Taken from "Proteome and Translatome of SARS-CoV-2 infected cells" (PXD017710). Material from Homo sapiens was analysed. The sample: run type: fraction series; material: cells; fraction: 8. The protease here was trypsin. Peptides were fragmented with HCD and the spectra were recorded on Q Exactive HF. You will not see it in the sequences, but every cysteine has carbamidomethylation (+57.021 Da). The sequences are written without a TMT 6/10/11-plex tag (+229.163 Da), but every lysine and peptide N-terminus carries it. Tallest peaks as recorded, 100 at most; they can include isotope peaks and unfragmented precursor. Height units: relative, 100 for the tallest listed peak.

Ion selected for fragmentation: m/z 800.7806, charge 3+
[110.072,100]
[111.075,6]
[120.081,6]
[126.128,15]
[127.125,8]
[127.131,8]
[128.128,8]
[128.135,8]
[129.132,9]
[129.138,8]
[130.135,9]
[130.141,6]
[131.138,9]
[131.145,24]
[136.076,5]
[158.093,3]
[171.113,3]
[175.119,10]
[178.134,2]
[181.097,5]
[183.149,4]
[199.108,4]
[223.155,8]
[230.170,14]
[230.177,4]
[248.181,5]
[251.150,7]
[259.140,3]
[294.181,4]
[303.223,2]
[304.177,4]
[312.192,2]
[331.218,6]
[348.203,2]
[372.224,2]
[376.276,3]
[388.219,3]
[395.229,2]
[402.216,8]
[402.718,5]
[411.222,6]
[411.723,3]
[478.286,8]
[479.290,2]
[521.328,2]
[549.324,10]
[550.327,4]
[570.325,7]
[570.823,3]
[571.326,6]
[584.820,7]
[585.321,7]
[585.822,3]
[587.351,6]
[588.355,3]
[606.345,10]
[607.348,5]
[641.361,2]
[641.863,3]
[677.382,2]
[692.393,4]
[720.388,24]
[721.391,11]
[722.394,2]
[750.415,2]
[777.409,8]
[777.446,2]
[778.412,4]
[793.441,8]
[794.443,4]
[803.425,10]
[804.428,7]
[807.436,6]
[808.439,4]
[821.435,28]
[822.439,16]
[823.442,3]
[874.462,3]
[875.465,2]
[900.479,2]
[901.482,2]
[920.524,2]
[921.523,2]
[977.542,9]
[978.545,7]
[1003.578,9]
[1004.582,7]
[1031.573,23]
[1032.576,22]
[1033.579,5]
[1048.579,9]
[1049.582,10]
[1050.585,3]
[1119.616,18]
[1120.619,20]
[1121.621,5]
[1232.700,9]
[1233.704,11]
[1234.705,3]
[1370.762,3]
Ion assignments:
* 175.119 = y1
* 587.351 = y5
* 294.181 = y5(2+)
* 750.415 = y6
* 807.436 = y7
* 920.524 = y8
* 977.542 = y9
* 1048.579 = y10
* 1119.616 = y11
* 1232.700 = y12
* 331.218 = b1
* 478.286 = b2
* 549.324 = b3
* 606.345 = b4
* 720.388 = b5
* 821.435 = b6
* 1031.573 = b8
* 584.820 = b9(2+)
* 641.361 = b10(2+)
* 158.093 = y1-NH3
* 259.140 = y2-NH3
* 372.224 = y3-NH3
* 570.325 = y5-NH3
* 803.425 = b6-H2O
* 900.479 = b7-H2O
* 303.223 = a1
* 521.328 = a3
* 692.393 = a5
* 793.441 = a6
* 1003.578 = a8
* 171.113 = int. GL
* 181.097 = int. TP-H2O
* 199.108 = int. TP
* 223.155 = int. LH-CO
* 251.150 = int. LH
* 312.192 = int. TPL
* 348.203 = int. PLH
* 110.072 = imm. H
* 120.081 = imm. F
* 136.076 = imm. Y
* 230.170 = tag ion
* 126.128 = reporter
* 127.125 = reporter
* 127.131 = reporter
* 128.128 = reporter
* 128.135 = reporter
* 129.132 = reporter
* 129.138 = reporter
* 130.135 = reporter
* 130.141 = reporter
* 131.138 = reporter
* 131.145 = reporter
* 111.075 = imm. H M+1
* 479.290 = b2 M+1
* 550.327 = b3 M+1
* 585.321 = b9(2+) M+1
* 585.822 = b9(2+) M+2
* 588.355 = y5 M+1
* 607.348 = b4 M+1
* 641.863 = b10(2+) M+1
* 721.391 = b5 M+1
* 722.394 = b5 M+2
* 794.443 = a6 M+1
* 804.428 = b6-H2O M+1
* 808.439 = y7 M+1
* 822.439 = b6 M+1
* 823.442 = b6 M+2
* 901.482 = b7-H2O M+1
* 921.523 = y8 M+1
* 978.545 = y9 M+1
* 1004.582 = a8 M+1
* 1032.576 = b8 M+1
* 1033.579 = b8 M+2
* 1049.582 = y10 M+1
* 1050.585 = y10 M+2
* 1120.619 = y11 M+1
* 1121.621 = y11 M+2
* 1233.704 = y12 M+1
* 1234.705 = y12 M+2
Best candidate: TFAGNTPLHLAAGLGYPTLTR
Confidence: secure, 99%
Modifications: only the fixed ones
Formula: C107[13C]4H175N28[15N]O30
Theoretical neutral mass: 2399.3164 Da
Error: +1.5 ppm
Bond coverage: 16 of 20
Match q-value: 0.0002
Protein match: Nuclear factor NF-kappa-B p100 subunit (NFKB2, Q00653)
Residues: 665-685
Stretches of unproven order: P7-L8, P17-T20